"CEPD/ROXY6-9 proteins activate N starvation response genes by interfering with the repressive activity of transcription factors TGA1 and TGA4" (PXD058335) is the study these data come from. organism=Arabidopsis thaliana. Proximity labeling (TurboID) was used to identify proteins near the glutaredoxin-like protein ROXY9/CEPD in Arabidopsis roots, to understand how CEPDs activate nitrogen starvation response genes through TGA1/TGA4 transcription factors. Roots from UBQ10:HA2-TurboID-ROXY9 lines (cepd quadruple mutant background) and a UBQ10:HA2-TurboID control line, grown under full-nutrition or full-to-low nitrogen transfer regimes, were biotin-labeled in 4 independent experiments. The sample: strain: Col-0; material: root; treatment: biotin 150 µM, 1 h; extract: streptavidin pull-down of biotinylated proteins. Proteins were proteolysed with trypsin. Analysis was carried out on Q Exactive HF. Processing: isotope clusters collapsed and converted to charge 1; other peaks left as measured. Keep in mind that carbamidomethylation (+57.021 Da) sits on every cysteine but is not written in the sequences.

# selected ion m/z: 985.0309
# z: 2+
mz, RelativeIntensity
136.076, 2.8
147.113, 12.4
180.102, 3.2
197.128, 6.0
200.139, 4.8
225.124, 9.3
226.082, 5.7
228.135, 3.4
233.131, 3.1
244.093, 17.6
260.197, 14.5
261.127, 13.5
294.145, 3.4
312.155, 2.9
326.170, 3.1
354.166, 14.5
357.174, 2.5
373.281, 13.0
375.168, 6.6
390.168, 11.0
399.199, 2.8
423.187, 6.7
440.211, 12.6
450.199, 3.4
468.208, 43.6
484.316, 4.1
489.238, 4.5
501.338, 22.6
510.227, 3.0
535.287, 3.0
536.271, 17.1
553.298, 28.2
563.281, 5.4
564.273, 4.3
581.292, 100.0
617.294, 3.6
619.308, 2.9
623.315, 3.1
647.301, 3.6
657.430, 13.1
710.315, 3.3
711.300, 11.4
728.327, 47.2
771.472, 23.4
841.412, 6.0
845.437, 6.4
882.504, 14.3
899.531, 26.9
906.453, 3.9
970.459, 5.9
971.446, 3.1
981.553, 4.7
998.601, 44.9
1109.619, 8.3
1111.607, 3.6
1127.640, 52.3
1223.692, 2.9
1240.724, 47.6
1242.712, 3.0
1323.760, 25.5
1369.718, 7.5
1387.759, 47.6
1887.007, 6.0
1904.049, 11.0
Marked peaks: y1 147.113, y2 260.197, y3 373.281, y4 501.338, y6 657.430, y7 771.472, y8 899.531, y9 998.601, y10 1127.640, y11 1240.724, y4-NH3 484.316, y8-NH3 882.504, y11-NH3 1223.692, b2-NH3 225.124, b3-NH3 354.166, b4-NH3 468.208, b5-NH3 581.292, internal-NI-CO 200.139, internal-EN-H2O 226.082, internal-NI 228.135, internal-EN 244.093, internal-LEN 357.174, internal-VQNG 399.199
Best hit: QLENIMLEVQNGVQLLK
Est. probability: 0.90
Alternatives: n/a
Molecular formula: C86H149N23O27S
Monoisotopic mass: 1968.0714 Da
Mass error: -12.3 ppm
Backbone bonds with an ion: 10 of 16
Residues whose order the peaks leave open: Q1-M6, G12-V13